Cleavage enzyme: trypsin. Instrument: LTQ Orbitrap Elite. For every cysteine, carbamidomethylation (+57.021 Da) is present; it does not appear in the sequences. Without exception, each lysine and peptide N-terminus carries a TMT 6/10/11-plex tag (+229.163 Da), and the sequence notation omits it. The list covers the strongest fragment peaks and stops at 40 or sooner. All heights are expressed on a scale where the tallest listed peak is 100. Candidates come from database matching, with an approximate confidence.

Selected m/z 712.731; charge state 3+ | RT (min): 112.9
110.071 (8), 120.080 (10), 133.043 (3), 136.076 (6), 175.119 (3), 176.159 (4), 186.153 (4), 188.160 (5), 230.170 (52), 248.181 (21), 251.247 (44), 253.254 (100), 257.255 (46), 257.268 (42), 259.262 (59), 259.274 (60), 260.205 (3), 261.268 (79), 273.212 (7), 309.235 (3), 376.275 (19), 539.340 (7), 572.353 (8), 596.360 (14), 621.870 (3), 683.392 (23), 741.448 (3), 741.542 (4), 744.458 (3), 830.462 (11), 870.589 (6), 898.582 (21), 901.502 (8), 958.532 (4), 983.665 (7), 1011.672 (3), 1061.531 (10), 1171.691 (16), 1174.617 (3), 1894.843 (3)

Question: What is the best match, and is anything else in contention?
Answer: M[Oxidation]KVELCAFSGYK - near certain, 99%

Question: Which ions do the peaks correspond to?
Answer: 376.275 [y1], 539.340 [y2], 596.360 [y3], 683.392 [y4], 830.462 [y5], 901.502 [y6], 1061.531 [y7], 1174.617 [y8], 898.582 [b4-64], 1171.691 [b6-64], 120.080 [F immonium], 133.043 [C(cam) immonium], 136.076 [Y immonium], 230.170 [intact tag]

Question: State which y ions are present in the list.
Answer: y1, y2, y3, y4, y5, y6, y7 and y8.